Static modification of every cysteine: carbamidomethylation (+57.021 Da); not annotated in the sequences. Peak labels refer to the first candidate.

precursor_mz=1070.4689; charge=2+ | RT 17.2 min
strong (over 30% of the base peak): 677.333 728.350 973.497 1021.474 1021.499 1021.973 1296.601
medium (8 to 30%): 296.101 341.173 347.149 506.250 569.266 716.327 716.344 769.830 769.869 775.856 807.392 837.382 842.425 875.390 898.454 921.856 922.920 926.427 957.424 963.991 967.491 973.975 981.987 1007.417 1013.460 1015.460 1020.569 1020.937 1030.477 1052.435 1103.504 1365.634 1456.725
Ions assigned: 506.25 y5 | 1015.46 y10 | 1296.60 y13 +PPS | 922.92 y18 2+ | 296.10 b2 +KS[+79.9663] | 677.33 b6 | 1365.63 y14-H3PO4 | 957.42 y19-H3PO4 2+ | 1021.47 precursor-H3PO4 2+ | 1021.97 precursor-H3PO4 2+ iso1
Best candidate: KS[+79.9663]PVGKS[+79.9663]PPSTGSTYGSSQK
Confidence: 0.90
Alternative assignments: none
Bond coverage: 5 of 19 | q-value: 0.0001 | Observed mass: 2138.923 Da

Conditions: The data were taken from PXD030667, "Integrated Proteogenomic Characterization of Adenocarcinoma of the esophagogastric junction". The analysed material came from Homo sapiens. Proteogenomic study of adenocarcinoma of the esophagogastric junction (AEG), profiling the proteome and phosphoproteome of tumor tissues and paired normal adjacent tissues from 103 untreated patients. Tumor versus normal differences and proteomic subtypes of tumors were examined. The enzyme used for digestion was trypsin. The measurements were made on autoflex.